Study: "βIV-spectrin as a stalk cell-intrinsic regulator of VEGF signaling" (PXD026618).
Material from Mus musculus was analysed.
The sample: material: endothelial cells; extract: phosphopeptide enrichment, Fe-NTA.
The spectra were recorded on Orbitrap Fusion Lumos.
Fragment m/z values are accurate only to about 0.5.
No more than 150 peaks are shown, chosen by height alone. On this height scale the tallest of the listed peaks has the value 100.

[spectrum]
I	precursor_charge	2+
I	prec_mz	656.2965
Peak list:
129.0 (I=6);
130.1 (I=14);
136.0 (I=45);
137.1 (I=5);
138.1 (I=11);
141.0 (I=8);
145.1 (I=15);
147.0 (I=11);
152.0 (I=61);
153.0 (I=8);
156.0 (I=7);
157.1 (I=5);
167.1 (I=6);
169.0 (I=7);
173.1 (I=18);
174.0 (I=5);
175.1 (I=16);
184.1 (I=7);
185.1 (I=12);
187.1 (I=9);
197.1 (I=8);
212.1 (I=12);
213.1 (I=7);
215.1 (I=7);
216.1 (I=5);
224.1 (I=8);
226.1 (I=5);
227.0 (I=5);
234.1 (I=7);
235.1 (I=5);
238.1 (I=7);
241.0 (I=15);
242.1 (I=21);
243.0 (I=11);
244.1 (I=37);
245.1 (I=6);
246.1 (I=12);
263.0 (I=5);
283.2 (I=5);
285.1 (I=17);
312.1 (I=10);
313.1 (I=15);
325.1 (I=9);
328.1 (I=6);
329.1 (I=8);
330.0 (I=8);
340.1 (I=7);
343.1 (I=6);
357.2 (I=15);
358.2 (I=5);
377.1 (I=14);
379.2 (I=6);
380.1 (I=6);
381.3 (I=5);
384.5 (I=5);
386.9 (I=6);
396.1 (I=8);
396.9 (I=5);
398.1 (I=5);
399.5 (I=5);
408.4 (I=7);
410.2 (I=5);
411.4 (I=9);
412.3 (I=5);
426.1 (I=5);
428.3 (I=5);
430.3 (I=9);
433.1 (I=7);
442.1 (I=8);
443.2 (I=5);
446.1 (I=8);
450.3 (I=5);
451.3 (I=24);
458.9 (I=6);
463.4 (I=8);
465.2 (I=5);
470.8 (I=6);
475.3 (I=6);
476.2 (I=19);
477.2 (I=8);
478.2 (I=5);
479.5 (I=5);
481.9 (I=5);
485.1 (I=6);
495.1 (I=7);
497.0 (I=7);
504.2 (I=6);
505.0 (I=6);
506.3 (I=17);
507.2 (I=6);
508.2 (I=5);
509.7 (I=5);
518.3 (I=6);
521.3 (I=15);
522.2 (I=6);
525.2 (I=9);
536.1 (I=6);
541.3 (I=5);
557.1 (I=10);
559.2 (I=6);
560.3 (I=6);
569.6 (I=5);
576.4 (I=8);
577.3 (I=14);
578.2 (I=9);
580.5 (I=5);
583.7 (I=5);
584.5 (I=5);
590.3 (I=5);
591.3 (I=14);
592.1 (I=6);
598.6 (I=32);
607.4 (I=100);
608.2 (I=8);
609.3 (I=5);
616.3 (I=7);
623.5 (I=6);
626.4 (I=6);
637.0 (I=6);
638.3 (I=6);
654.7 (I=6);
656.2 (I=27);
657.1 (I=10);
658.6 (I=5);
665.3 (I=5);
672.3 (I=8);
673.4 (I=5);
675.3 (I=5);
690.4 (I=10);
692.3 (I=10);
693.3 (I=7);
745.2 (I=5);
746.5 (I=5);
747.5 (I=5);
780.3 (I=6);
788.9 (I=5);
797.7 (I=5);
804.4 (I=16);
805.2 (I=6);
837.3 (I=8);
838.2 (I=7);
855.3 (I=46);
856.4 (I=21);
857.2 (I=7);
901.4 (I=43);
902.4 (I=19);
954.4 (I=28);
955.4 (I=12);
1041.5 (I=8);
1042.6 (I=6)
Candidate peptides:
1) TAS[Phospho]APNLAETEK, 0.99
Mods: phosphorylation on S3 | Matched intensity: 26% | Precursor neutral mass: 1310.578 Da | Order not fixed by the main ion series: T1-A2, T10-E11
Fragment assignments:
y1	147.0
y3	377.1
y4	506.3
y5	577.3
y6	690.4
y7	804.4
y8	901.4
y8 2+	451.3
b2	173.1
b3	340.1
y1-NH3	130.1
y10-H3PO4	1041.5
b3-H3PO4	242.1
b4-H3PO4	313.1
b5-H3PO4	410.2
b9-H3PO4	837.3
a2	145.1
a3	312.1
prec-H3PO4 2+	607.4
y4 isotope	507.2
y7 isotope	805.2
y8 isotope	902.4
y10-H3PO4 isotope	1042.6